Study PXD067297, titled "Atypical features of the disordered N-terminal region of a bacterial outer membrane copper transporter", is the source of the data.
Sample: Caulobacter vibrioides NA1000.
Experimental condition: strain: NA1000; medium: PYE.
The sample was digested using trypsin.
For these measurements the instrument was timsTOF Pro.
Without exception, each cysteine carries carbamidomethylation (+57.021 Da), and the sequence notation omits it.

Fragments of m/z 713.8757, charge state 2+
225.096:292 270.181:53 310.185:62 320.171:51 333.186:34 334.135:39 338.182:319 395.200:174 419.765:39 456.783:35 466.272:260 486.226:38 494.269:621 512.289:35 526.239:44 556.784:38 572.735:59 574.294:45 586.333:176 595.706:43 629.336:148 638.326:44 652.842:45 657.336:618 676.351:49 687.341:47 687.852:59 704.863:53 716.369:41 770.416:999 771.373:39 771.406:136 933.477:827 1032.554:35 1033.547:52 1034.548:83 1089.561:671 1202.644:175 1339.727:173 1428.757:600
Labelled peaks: 333.186 is y3; 586.333 is y6; 770.416 is y8; 933.477 is y9; 1032.554 is y10; 1089.561 is y11; 1202.644 is y12; 1339.727 is y13; 225.096 is b2; 338.182 is b3; 395.200 is b4; 494.269 is b5; 657.336 is b6; 320.171 is b3-H2O; 310.185 is a3; 629.336 is a6; 704.863 is precursor-H2O^2; 270.181 is LGV internal
First choice: SHLGVYPSPGVSAR [99%]
Mods: none; Formula: C63H99N19O19; Precursor mass error: +0.3 ppm; Matched intensity: 75%; Taxon: Caulobacter vibrioides; Cleavage: one end was not made by the enzyme